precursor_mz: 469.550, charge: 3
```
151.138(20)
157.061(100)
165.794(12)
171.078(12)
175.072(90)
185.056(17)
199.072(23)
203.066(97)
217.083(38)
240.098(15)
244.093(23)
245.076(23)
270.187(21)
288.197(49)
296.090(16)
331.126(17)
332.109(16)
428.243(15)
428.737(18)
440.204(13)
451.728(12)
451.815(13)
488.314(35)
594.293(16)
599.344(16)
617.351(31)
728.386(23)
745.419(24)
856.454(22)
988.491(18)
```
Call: SDESDQQESLHK(+4.03) (secure, 99%)
Chemical formula: C55H83[2H]4N17O26
Matched intensity: 71%
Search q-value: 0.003
Organism: Homo sapiens
Residues whose order the peaks leave open: S1-D2, D5-Q6, S9-L10
Identified fragments:
151.138  y1
288.197  y2
488.314  y4
617.351  y5
745.419  y6
988.491  y8
203.066  b2
332.109  b3
270.187  y2-H2O
599.344  y5-H2O
728.386  y6-NH3
856.454  y7-NH3
185.056  b2-H2O
175.072  a2
199.072  internal ES-H2O
217.083  internal ES
244.093  internal DQ
245.076  internal DE
331.126  internal SDQ

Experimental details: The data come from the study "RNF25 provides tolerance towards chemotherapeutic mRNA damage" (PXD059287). The sample was obtained from Homo sapiens. Recorded for this sample: strain: HAP1; material: cells; dose: 5 µM; time: 4 hours; extract: diGly (ubiquitin remnant) peptide enrichment. Digested with trypsin. Instrument and fragmentation method: Q Exactive Plus, HCD.